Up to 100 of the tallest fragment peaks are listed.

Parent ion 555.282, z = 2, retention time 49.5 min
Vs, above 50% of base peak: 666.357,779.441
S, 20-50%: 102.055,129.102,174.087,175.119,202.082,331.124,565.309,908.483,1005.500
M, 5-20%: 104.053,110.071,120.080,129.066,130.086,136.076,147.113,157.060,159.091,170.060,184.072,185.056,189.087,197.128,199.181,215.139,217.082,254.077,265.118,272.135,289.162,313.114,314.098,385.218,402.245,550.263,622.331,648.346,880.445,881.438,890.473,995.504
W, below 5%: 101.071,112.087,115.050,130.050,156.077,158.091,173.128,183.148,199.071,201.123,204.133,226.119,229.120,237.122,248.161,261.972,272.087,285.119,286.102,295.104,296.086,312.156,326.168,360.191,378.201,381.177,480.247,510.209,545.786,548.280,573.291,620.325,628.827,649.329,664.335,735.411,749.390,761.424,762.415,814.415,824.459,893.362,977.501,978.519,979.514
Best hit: NSELTYLNR
Confidence: 0.99
Could also be: none close
Share of listed intensity explained: 66% | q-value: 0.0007
Assigned peaks:
m/z 175.119: y(1)+
m/z 289.162: y(2)+
m/z 402.245: y(3)+
m/z 565.309: y(4)+
m/z 666.357: y(5)+
m/z 779.441: y(6)+
m/z 908.483: y(7)+
m/z 202.082: b(2)+
m/z 331.124: b(3)+
m/z 158.091: y(1)-NH3+
m/z 272.135: y(2)-NH3+
m/z 385.218: y(3)-NH3+
m/z 548.280: y(4)-NH3+
m/z 648.346: y(5)-H2O+
m/z 649.329: y(5)-NH3+
m/z 761.424: y(6)-H2O+
m/z 762.415: y(6)-NH3+
m/z 890.473: y(7)-H2O+
m/z 977.501: y(8)-H2O+
m/z 184.072: b(2)-H2O+
m/z 185.056: b(2)-NH3+
m/z 313.114: b(3)-H2O+
m/z 314.098: b(3)-NH3+
m/z 174.087: a(2)+
m/z 189.087: int. SE-CO
m/z 197.128: int. LT-H2O
m/z 199.071: int. SE-H2O
m/z 215.139: int. LT
m/z 217.082: int. SE
m/z 237.122: int. TY-CO
m/z 265.118: int. TY
m/z 360.191: int. LTY-H2O
m/z 378.201: int. LTY
m/z 102.055: imm E
m/z 112.087: imm R-NH3
m/z 136.076: imm Y

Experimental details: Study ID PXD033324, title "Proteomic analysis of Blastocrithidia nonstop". Conditions of this sample: organism: Blastocrithidia nonstop; strain: p57; material: cells; extract: tryptic peptides (FASP). The peptides come from proteins digested with trypsin. Tandem mass spectra were obtained on LTQ Orbitrap Elite by means of HCD fragmentation.